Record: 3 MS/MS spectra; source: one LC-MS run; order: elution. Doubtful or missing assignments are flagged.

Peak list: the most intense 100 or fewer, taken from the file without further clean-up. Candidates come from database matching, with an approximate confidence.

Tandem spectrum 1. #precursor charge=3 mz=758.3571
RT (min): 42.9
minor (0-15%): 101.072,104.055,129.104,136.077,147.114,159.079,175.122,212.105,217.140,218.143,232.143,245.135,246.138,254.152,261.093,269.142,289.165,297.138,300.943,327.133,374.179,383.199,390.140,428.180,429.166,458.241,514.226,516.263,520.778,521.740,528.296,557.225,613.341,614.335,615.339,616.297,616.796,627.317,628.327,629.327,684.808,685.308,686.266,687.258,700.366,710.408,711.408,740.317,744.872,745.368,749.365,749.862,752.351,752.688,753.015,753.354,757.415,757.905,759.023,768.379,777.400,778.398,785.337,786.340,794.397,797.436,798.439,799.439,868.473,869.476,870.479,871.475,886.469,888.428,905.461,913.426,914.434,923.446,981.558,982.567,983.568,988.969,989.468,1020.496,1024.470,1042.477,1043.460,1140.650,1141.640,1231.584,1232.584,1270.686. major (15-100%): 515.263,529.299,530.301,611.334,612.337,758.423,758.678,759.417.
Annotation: no ion series assigned
Leading candidate: unassigned

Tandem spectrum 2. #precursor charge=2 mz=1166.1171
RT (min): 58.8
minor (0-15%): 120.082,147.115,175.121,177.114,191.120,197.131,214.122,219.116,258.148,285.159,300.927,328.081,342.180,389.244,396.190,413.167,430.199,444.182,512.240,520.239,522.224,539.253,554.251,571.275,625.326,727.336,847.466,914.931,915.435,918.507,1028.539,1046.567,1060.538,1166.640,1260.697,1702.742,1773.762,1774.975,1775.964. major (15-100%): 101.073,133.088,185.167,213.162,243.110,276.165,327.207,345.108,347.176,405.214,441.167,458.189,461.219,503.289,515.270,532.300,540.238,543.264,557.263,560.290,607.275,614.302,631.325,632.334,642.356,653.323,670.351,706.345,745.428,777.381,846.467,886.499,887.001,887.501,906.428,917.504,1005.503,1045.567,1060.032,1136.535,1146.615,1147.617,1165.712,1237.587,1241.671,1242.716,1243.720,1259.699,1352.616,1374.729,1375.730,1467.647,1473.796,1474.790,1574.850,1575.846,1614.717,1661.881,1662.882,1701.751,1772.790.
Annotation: 101.073 = Q immonium; 147.115 = y1; 185.167 = a2; 213.162 = b2; 214.122 = int VN; 258.148 = y2-H2O; 327.207 = b3; 345.108 = int NN(deam)D; 389.244 = y3; 503.289 = y4; 539.253 = b5-H2O; 540.238 = b5-NH3; 557.263 = b5; 632.334 = y5; 642.356 = a6; 653.323 = b6-NH3; 670.351 = b6; 846.467 = y7; 847.466 = y7+i; 917.504 = y8; 918.507 = y8+i; 1028.539 = y9-NH3; 1045.567 = y9; 1046.567 = y9+i; 1060.032 = y19^2; 1060.538 = y19^2+i; 1146.615 = y10; 1147.617 = y10+i; 1259.699 = y11; 1260.697 = y11+i; 1374.729 = y12; 1375.730 = y12+i; 1473.796 = y13; 1474.790 = y13+i; 1574.850 = y14; 1575.846 = y14+i; 1661.881 = y15; 1662.882 = y15+i; 1774.975 = y16; 1775.964 = y16+i
Leading candidate: LVNN(deam)DISTVDLTQATLENIEK
Confidence in the match: 0.90
Runners-up: LVN(deam)NDISTVDLTQATLENIEK, 0.05
Too few site-determining ions to place the modification firmly.
Chemical formula: C99H167N25O39
Calculated mass: 2330.1853 Da
Mass error: +14.7 ppm

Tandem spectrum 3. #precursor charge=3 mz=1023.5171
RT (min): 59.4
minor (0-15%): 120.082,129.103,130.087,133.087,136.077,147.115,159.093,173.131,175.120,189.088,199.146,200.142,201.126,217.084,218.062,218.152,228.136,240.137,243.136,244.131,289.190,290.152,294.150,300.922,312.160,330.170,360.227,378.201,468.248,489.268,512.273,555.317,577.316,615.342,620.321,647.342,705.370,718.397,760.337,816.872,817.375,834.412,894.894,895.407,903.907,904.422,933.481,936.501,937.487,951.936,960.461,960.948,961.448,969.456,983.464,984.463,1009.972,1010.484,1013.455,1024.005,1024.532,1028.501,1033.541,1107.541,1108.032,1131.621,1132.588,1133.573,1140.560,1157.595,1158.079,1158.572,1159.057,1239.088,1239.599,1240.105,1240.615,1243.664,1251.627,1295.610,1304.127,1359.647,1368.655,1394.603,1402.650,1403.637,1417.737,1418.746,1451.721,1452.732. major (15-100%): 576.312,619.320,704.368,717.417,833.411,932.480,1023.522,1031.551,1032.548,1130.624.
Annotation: 120.082 = F immonium; 129.103 = y1-H2O; 130.087 = y1-NH3; 136.077 = Y immonium; 147.115 = y1; 189.088 = a2; 200.142 = y2-H2O; 201.126 = y2-NH3; 217.084 = b2; 218.152 = y2; 289.190 = y3; 360.227 = y4; 489.268 = y5; 576.312 = y6; 577.316 = y6+i; 647.342 = y7; 704.368 = y8; 705.370 = y8+i; 760.337 = b15-H2O^2; 816.872 = b16-H2O^2; 817.375 = b16-H2O^2+i; 833.411 = y9; 834.412 = y9+i; 903.907 = b18-H2O^2; 932.480 = y10; 933.481 = y10+i; 960.461 = b19-H2O^2; 960.948 = b19-NH3^2; 961.448 = b19-NH3^2+i; 969.456 = b19^2; 1009.972 = b20-H2O^2; 1031.551 = y11; 1032.548 = y11+i; 1130.624 = y12; 1131.621 = y12+i
Leading candidate: SESENFGAYSHLAGSISSLVVVEGASEAAAK via the M+1 peak
Confidence in the match: 0.80
Runners-up: SESEN(deam)FGAYSHLAGSISSLVVVEGASEAAAK, 0.05
The 1 Da shift has two readings: isotope or deamidation.

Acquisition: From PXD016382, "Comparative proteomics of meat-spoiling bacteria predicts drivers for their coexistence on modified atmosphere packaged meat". Cleavage enzyme: trypsin. How were the spectra acquired? On Q Exactive HF-X, using HCD.